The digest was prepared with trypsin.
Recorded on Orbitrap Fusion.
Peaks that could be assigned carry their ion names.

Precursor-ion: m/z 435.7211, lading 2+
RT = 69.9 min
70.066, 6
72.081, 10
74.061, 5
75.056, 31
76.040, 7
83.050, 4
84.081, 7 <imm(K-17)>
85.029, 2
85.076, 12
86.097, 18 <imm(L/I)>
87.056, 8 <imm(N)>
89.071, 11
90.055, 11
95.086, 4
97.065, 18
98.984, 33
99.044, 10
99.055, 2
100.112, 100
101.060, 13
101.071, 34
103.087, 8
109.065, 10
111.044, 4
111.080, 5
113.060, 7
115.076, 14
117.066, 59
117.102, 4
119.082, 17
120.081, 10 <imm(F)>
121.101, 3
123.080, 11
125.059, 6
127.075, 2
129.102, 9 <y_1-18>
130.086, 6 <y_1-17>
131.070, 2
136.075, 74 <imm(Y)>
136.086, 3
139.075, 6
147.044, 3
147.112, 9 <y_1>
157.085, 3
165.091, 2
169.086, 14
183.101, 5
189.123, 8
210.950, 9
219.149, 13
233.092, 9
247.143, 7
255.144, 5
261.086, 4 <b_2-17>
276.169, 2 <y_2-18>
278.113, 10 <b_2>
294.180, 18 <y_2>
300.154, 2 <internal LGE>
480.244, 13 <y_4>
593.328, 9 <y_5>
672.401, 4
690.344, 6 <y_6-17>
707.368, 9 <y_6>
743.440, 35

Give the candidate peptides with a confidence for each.
YNLGEFK
ID confidence: 99%

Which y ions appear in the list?
y1, y2, y4, y5 and y6.